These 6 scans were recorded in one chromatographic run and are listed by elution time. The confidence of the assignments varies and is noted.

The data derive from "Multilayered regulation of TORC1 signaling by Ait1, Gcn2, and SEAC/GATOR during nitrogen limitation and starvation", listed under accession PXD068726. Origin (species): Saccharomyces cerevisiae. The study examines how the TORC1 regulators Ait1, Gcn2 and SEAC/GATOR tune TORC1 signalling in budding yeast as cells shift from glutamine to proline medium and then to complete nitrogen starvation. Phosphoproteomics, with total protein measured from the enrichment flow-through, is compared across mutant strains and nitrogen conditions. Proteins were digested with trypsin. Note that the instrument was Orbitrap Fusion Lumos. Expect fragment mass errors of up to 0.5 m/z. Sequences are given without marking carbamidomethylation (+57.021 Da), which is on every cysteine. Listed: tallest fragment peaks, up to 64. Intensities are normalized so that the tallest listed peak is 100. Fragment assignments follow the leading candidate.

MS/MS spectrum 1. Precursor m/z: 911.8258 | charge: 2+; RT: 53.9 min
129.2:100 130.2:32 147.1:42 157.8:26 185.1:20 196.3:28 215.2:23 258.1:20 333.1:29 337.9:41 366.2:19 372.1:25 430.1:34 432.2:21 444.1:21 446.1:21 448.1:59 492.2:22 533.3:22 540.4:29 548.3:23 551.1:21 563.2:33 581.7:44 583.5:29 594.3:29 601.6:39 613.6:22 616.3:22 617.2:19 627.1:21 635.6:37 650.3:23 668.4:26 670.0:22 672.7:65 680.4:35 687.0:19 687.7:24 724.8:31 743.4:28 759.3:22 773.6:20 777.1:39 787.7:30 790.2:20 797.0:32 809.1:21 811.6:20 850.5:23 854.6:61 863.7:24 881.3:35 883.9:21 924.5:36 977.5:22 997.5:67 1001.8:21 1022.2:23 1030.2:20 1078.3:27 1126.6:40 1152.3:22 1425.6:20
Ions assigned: y1 147.1; y3 333.1; y4 448.1; y5 563.2; y8 850.5; y9 997.5; y10 1126.6; b9 1030.2; y1-H2O 129.2; y2-H2O 258.1; y13-H3PO4 1425.6; b7-NH3 809.1; b11-H3PO4²⁺ 581.7
Best hit: NGKDS[Phospho]DEFGDDDDGEK, firm
Calculated mass: 1821.6214 Da | Bond coverage: 8 of 15 | Source protein: Ribosomal RNA-processing protein 12 (RRP12, Q12754)

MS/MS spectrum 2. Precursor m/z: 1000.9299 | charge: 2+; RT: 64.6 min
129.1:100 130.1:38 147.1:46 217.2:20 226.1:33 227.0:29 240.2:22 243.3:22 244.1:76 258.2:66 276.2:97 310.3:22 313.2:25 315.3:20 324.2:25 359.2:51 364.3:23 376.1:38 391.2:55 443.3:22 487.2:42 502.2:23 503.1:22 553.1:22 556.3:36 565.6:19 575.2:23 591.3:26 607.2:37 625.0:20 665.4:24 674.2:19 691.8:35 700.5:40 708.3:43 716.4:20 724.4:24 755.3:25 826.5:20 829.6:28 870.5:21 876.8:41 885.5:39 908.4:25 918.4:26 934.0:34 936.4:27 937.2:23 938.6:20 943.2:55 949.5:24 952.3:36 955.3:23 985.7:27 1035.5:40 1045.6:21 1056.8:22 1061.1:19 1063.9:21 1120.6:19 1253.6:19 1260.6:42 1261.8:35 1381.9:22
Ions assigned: y1 147.1; y2 276.2; y3 391.2; y5 607.2; y6 708.3; y8 936.4; y9 1035.5; y11 1260.6; b2 244.1; b3 359.2; b4 487.2; y1-H2O 129.1; y4-H2O 502.2; y12-H3PO4²⁺ 665.4; y15-H2O²⁺ 870.5; b2-H2O 226.1; b5-H2O 556.3; precursor-H3PO4²⁺ 952.3; y11 13C 1261.8
Best hit: DQDQSS[Phospho]PKVEVTSEDEK, fair; or DQDQS[Phospho]SPKVEVTSEDEK, speculative
Source protein: 3-isopropylmalate dehydratase (LEU1, P07264)

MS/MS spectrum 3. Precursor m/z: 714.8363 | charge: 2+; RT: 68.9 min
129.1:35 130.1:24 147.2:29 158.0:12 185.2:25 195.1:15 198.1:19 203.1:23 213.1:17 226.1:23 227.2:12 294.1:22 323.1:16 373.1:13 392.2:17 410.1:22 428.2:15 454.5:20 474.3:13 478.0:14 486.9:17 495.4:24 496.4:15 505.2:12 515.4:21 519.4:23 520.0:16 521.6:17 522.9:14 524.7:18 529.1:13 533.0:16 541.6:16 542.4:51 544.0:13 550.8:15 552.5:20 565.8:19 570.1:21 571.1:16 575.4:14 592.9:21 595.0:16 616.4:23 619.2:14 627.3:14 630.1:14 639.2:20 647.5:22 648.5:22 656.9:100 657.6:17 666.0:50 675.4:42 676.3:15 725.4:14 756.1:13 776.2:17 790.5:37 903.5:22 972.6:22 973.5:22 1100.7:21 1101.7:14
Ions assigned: y1 147.2; y2 294.1; y4 519.4; y5 675.4; y6 790.5; y7 903.5; y1-H2O 129.1; y8-H3PO4 972.6; y9-H3PO4 1100.7; b2-H2O 213.1; b4-H3PO4 428.2; a2 203.1; precursor-H3PO4²⁺ 666.0; y5 13C 676.3; y9-H3PO4 13C 1101.7
Best hit: ETQS[Phospho]LDRPQFK, good; or ET[Phospho]QSLDRPQFK, speculative
Calculated mass: 1427.6446 Da | Bond coverage: 6 of 10 | Source protein: Filament protein FIN1 (FIN1, Q03898)

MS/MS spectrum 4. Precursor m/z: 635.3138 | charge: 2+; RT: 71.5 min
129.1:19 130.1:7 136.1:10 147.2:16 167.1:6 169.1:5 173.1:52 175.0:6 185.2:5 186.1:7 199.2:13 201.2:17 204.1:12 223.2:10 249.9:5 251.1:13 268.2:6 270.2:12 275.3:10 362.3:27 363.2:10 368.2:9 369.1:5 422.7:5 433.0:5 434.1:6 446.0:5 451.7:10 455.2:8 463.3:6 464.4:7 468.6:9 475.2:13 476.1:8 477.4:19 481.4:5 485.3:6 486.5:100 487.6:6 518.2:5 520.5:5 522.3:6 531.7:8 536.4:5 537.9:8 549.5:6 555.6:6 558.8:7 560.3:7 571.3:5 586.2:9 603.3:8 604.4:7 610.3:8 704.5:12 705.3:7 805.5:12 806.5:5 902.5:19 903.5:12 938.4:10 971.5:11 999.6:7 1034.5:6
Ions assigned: y1 147.2; y2 204.1; y3 275.3; y4 362.3; y5 475.2; y7 704.5; y8 805.5; y9 902.5; b2 201.2; b3 368.2; y1-H2O 129.1; y2-H2O 186.1; y10-H3PO4 971.5; y10-H3PO4²⁺ 486.5; b3-H3PO4 270.2; a2 173.1; y7 13C 705.3; y8 13C 806.5; y9 13C 903.5
Best hit: TVS[Phospho]PTTQISAGK, firm
Calculated mass: 1268.6013 Da | Bond coverage: 9 of 11 | Source protein: PAB1-binding protein 1 (PBP1, P53297)

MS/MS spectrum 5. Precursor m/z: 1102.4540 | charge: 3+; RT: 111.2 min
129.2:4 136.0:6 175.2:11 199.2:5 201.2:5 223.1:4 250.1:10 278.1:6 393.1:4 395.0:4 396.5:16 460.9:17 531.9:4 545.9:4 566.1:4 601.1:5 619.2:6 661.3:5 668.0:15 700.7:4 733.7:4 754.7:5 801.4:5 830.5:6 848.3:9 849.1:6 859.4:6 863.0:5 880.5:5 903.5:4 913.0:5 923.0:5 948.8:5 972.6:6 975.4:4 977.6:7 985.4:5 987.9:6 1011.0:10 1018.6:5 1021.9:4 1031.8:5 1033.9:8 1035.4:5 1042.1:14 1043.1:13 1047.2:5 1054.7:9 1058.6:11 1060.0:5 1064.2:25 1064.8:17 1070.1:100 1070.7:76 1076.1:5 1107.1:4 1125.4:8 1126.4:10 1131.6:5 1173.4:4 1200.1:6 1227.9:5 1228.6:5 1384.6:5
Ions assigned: y1 175.2; y3 393.1; y6²⁺ 396.5; y7²⁺ 460.9; y8 1035.4; y11²⁺ 668.0; y26³⁺ 1064.8; b2 278.1; b6 619.2; b10 1125.4; y5-NH3 661.3; y7-NH3 903.5; y9-NH3 1131.6; y14-H3PO4²⁺ 848.3; y17-H3PO4²⁺ 1042.1; y26-H2O³⁺ 1058.6; a2 250.1; b18-H2O²⁺ or b18-NH3²⁺ 1070.7; precursor-H3PO4³⁺ 1070.1; imm. Y 136.0
Best hit: NYAGGRDEFDEEEYS[Phospho]EGELDEIRESMR, good
Calculated mass: 3304.3140 Da | Bond coverage: 10 of 26 | Source protein: RING finger protein PSH1 (PSH1, Q12161)

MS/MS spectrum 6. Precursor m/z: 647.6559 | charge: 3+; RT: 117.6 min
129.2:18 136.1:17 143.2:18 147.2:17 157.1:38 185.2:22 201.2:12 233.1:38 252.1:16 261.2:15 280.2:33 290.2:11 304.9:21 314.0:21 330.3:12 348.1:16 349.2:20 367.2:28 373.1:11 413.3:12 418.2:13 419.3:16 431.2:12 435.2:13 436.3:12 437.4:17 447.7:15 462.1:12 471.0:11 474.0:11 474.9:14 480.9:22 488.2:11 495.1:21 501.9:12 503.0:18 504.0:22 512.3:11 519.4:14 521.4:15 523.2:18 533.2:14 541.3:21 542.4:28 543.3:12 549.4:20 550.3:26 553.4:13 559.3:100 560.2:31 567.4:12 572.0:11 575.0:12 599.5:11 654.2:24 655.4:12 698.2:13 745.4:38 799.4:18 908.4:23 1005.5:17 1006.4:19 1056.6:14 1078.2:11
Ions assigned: y1 147.2; y2 261.2; y3 348.1; y4 462.1; y5 559.3; y5²⁺ 280.2; y7 745.4; y8 908.4; y9 1005.5; b2 185.2; y1-H2O 129.2; y5-H2O 541.3; b4-H2O 431.2; a2 157.1; imm. Y 136.1; y5 13C 560.2
Best hit: AIPS[Phospho]LSSSIPYSVPNSNK, fair; or AIPSLS[Phospho]SSIPYSVPNSNK, speculative; or AIPSLSSS[Phospho]IPYSVPNSNK, speculative; or AIPSLSS[Phospho]SIPYSVPNSNK, speculative
Source protein: Nitrogen permease reactivator protein (NPR1, P22211)